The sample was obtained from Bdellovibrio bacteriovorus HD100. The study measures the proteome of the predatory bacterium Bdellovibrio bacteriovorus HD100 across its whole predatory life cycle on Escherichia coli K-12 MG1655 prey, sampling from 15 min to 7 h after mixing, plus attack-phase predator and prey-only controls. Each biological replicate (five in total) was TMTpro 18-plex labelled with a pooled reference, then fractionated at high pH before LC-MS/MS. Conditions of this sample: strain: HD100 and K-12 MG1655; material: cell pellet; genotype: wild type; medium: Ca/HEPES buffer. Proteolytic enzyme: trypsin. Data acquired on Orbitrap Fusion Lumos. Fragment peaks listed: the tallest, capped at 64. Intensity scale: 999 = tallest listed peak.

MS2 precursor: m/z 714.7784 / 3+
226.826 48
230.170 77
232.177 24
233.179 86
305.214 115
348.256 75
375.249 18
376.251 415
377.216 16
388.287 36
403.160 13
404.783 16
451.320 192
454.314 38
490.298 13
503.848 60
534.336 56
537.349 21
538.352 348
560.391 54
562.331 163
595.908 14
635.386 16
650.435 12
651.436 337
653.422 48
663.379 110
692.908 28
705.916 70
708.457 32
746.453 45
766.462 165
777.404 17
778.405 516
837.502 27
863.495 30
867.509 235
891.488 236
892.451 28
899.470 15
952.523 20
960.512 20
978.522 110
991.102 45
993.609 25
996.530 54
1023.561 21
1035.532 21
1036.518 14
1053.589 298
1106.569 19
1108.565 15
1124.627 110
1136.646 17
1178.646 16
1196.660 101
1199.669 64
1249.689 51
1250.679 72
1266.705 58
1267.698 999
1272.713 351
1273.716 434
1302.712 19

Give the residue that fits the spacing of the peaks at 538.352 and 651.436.
The gap amounts to 113.084; the matching residue is leucine or isoleucine (L/I) at residue mass 113.084.

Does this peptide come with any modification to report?
Yes. Mods: a TMTpro tag on the N-terminus, a TMTpro tag on K1 and a TMTpro tag on K12.

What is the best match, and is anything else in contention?
(tmtpro)-K(tmtpro)AVVLADEGISK(tmtpro) - 99%

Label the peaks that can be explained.
y1+ (451.320); y2+ (538.352); y3+ (651.436); y4+ (708.457); y5+ (837.502); y6+ (952.523); y7+ (1023.561); y8+ (1136.646); b2++ (404.783); b3++ (454.314); b4++ (503.848); b5++ (560.391); b6++ (595.908); b7++ (653.422); b9++ (746.453); whole tag (305.214)
Probably co-isolated: (tmtpro)-AWTDISK(tmtpro) (2+), giving b2+ (562.331); b3+ (663.379); y4+ (766.462); b4+ (778.405); y5+ (867.509); b5+ (891.488); b6+ (978.522); y6+ (1053.589)